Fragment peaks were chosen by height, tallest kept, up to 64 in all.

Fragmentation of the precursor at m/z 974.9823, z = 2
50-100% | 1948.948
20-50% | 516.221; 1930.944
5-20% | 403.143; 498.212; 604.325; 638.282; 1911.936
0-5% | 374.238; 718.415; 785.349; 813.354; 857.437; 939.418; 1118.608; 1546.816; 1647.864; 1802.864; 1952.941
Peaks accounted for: y3 = 374.238, y5 = 604.325, y10 = 1118.608, y14 = 1546.816, y15 = 1647.864, b4 = 403.143, b5 = 516.221, b17 = 1802.864, b5-H2O = 498.212, b8-H2O = 813.354, parent = 1948.948
Rank 1: N[Deamidated]GETLDSISSNLLETNLK
Confidence in the match: 85%
Molecular formula: C81H137N21O34; Monoisotopic mass: 1947.9637 Da; Mass error: -7.0 ppm; Explained intensity: 73%; Bond coverage: 7 of 17; Observed mass: 1947.950 Da; Order taken from the database: N1-E3, D6-I8, S9-L13, E14-T15, N16-L17

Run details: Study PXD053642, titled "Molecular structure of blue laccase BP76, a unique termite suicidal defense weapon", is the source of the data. The analysed material came from Neocapritermes taracua. Purified BP76 reduced with TCEP, alkylated with chloroacetamide, digested with LysC then trypsin; nanoLC on C18 (5–35% ACN, 35 min) coupled to timsTOF SCP, positive-mode DDA PASEF. Conditions of this sample: material: purified blue laccase BP76 protein; extract: LysC and trypsin digest. Digestion: trypsin. Spectra from timsTOF SCP.